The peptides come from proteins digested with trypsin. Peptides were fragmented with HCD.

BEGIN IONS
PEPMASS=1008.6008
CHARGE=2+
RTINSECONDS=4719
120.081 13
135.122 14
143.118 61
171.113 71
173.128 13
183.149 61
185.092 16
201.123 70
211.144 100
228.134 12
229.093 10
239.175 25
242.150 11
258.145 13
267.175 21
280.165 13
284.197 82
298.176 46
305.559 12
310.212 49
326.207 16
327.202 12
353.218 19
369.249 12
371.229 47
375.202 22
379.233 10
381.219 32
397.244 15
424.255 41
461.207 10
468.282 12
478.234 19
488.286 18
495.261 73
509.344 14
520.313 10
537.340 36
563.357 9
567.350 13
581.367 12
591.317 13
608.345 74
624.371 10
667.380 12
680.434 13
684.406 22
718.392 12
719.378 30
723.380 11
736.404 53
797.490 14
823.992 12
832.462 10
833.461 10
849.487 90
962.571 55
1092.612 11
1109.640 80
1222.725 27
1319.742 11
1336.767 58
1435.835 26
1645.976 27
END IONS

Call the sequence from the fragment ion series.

The precursor ion at m/z 1008.6008 carries charge 2+, so its neutral mass is 2015.187 Da.

y ladder as read from the C-terminus, with water plus a proton (19.018) as the base:
y ion 267.175: +248.157 = a gap, not read here
y ion 381.219: +114.044 = N
y ion 495.261: +114.042 = N
y ion 608.345: +113.084 = L/I
y ion 736.404: +128.059 = Q
y ion 849.487: +113.083 = L/I
y ion 962.571: +113.084 = L/I
y ion 1109.640: +147.069 = F
y ion 1222.725: +113.085 = L/I
y ion 1336.767: +114.042 = N
y ion 1435.835: +99.068 = V
y ion 1645.976: +210.141 = a mass that would fit L/I + P
Last y -> MH+ (whole peptide): 370.22 = a gap, not read here

b-ion series, N-terminus onward, starting at 1.007 (a proton):
b2 171.113: +170.106 = a mass that would fit A + V, or G + L/I
b3 284.197: +113.084 = L/I
b4 371.229: +87.032 = S
b5 468.282: +97.053 = P
b6 581.367: +113.085 = L/I
b7 680.434: +99.067 = V

The steps fix {170.106}LSPLVNLFLLQLNN{248.157}, where a mass stands for residues that they leave open. Read L as L or I.

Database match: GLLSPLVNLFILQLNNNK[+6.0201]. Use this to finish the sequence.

GL accounts for the 170.106 gap (calc. 170.106).
NK[+6.0201] accounts for the 248.157 gap (calc. 248.158).
Total: 2015.187 Da calculated, 2015.187 Da from the precursor.

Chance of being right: 99%
Peak identities:
267.175  y2
381.219  y3
495.261  y4
608.345  y5
736.404  y6
849.487  y7
962.571  y8
1109.640  y9
1222.725  y10
1336.767  y11
1435.835  y12
1645.976  y14
171.113  b2
284.197  b3
371.229  b4
468.282  b5
581.367  b6
680.434  b7
135.122  y1-H2O
478.234  y4-NH3
591.317  y5-NH3
719.378  y6-NH3
832.462  y7-NH3
1092.612  y9-NH3
1319.742  y11-NH3
353.218  b4-H2O
563.357  b6-H2O
143.118  a2
173.128  int(LS-CO)
183.149  int(PL-CO)
185.092  int(SP)
201.123  int(LS)
211.144  int(PL)
228.134  int(NL)
229.093  int(NN)
242.150  int(LQ)
280.165  int(LSP-H2O)
298.176  int(LSP)
310.212  int(PLV)
327.202  int(LVN)
375.202  int(NLF)
397.244  int(SPLV)
424.255  int(PLVN)
488.286  int(NLFI)
537.340  int(PLVNL)
684.406  int(PLVNLF)
120.081  imm. F
833.461  y7-NH3 iso1